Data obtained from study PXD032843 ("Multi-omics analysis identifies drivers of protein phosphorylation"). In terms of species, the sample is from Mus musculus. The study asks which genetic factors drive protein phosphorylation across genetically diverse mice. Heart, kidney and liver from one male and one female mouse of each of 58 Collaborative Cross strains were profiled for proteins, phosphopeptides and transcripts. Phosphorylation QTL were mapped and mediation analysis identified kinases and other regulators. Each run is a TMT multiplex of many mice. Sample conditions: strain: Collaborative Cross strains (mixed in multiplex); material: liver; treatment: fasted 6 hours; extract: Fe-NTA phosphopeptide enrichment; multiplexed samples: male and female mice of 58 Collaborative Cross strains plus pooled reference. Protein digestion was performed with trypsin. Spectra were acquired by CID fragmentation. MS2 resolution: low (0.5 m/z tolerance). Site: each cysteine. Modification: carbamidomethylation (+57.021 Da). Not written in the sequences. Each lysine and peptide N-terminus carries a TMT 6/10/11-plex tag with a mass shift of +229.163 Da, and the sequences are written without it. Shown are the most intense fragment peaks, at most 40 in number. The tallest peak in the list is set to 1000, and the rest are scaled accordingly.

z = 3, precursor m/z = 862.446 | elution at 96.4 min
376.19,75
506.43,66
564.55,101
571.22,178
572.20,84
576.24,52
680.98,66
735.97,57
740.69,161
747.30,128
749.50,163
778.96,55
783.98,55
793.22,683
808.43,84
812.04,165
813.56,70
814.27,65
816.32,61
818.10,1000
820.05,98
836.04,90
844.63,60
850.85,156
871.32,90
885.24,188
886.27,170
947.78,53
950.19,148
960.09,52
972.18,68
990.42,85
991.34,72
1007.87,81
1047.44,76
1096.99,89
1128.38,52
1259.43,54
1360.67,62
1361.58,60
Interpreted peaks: 376.19: y1 +K; 576.24: y3 +SL; 747.30: y5 +GN; 813.56: y13++; 1007.87: y18++; 571.22: b3 +LID; 1047.44: b9; 1259.43: b11 +VL; 1360.67: b12 +T; 680.98: b12++; 749.50: b13++ +H; 793.22: b14++ +S; 816.32: y6-H3PO4; 990.42: y8-H3PO4; 783.98: b14-H2O++; 564.55: y9-H3PO4++ or b10-H2O++; 871.32: b7-H2O or b16-H3PO4++; 1096.99: b20-NH3++ or b20-H2O++; 572.20: b3 isotope; 1361.58: b12 isotope
Candidate: LIDSSGSASVLTHSSS[Phospho]GNSLK, probability 45% or LIDSSGSASVLTHS[Phospho]SSGNSLK, probability 35% or LIDSSGSASVLTHSS[Phospho]SGNSLK, probability 15%
Organism: Mus musculus; Measured neutral mass: 2584.316 Da